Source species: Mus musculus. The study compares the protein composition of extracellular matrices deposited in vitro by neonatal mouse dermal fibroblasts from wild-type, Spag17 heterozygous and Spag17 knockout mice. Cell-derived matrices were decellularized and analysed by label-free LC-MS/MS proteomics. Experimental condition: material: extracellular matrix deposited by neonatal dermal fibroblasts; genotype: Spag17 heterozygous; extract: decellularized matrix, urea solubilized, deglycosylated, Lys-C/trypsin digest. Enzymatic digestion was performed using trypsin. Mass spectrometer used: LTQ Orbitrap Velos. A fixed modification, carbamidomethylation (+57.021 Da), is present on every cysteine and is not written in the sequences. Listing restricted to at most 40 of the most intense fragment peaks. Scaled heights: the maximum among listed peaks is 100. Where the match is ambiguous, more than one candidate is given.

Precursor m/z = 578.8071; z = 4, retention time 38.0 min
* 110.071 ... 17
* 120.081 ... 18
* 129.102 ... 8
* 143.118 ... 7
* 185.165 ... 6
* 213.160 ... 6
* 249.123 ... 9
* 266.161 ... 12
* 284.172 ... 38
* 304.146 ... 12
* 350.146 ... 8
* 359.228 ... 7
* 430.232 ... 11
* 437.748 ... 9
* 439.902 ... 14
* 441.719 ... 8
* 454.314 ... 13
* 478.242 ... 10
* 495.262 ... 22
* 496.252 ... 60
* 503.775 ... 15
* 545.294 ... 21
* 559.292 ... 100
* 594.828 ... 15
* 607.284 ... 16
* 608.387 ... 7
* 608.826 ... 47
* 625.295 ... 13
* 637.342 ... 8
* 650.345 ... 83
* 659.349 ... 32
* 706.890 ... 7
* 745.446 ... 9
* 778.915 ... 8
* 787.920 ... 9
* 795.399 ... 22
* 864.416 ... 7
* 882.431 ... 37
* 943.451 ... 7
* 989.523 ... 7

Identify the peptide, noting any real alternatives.
#1 VVRVPGHEDQVTISGLEPDHK | 0.99

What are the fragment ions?
110.071 immonium H; 129.102 y1-18; 266.161 y2-18; 284.172 y2; 304.146 y5-18(2+); 350.146 PDH internal; 437.748 b8(2+); 439.902 b12(3+); 441.719 y8(2+); 454.314 b4; 478.242 y4-18; 495.262 b9(2+); 496.252 y4; 559.292 b10(2+); 607.284 y5-18; 608.387 b6; 608.826 b11(2+); 625.295 y5; 650.345 b12-18(2+); 659.349 b12(2+); 706.890 b13-18(2+); 745.446 b7; 778.915 b15-18(2+); 787.920 b15(2+); 795.399 y7; 864.416 y8-18; 882.431 y8; 989.523 b9

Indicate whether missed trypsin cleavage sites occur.
1 altogether: after R3.

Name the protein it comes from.
Tenascin XB (Tnxb, A0A5F8MPH8), residues 1638 to 1658 (shared; other genes: 1).

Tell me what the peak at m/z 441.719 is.
m/z 441.719: y8(2+), the last 8 residues (SGLEPDHK), charge 2+.

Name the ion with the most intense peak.
The identity of the m/z 559.292 peak is b10(2+): the first 10 residues (VVRVPGHEDQ), charge 2+.